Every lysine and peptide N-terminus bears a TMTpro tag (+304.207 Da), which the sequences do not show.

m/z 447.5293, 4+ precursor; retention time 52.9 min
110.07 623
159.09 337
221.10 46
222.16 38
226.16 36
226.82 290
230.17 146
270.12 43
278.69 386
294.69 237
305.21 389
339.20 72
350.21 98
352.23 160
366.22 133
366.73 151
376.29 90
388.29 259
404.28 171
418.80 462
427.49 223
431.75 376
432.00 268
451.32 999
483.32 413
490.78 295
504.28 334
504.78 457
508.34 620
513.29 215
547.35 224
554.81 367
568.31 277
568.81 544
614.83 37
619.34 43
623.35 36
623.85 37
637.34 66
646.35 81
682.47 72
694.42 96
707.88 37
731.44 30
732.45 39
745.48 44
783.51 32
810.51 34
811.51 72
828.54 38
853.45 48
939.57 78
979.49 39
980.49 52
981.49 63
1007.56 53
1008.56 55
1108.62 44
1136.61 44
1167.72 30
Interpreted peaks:
m/z 451.32: y1
m/z 226.16: y1(2+)
m/z 508.34: y2
m/z 694.42: y3
m/z 404.28: b1
m/z 418.80: b2(2+)
m/z 483.32: b3(2+)
m/z 547.35: b4(2+)
m/z 339.20: y3-NH3(2+)
m/z 376.29: a1
m/z 159.09: immonium W
m/z 305.21: intact tag
Possible identities:
  VKEQWGK (99%)
Modifications: only the fixed ones; Formula: C64[13C]21H138N14[15N]6O20; Monoisotopic mass: 1786.0923 Da; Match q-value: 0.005; Measured neutral mass: 1786.088 Da; Residues whose order the peaks leave open: none

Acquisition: enzyme=trypsin. Tandem mass spectra were obtained on Orbitrap Fusion Lumos.